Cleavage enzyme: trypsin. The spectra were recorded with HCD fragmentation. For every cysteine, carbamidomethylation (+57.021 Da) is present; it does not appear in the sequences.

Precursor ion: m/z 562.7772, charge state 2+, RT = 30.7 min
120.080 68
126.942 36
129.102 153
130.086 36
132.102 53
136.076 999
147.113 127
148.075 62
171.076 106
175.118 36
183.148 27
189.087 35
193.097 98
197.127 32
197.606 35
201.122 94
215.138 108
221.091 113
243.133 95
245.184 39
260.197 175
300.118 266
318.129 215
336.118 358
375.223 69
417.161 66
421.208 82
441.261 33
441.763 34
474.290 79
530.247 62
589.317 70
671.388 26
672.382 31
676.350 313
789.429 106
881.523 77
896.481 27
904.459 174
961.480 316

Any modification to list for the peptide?
No, none to report.

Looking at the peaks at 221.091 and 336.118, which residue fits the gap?
Gap of 115.027 observed, consistent with residue mass 115.027 for aspartate (D).

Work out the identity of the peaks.
129.102 [y1-H2O]; 130.086 [y1-NH3]; 136.076 [imm. Y]; 147.113 [y1]; 193.097 [a2]; 201.122 [int. IS]; 221.091 [b2]; 260.197 [y2]; 336.118 [b3]; 375.223 [y3]; 417.161 [int. SDVD]; 474.290 [y4]; 589.317 [y5]; 676.350 [y6]; 789.429 [y7]; 904.459 [y8]; 961.480 [y9]

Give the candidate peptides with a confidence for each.
- YGDISDVDLK - very strong

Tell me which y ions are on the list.
y1, y2, y3, y4, y5, y6, y7, y8 and y9.

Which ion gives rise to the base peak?
The peak at m/z 136.076 comes from imm. Y, that is, the immonium ion of tyrosine.

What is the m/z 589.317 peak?
m/z 589.317 is assigned as y5, that is, the last 5 residues (DVDLK), charge 1+.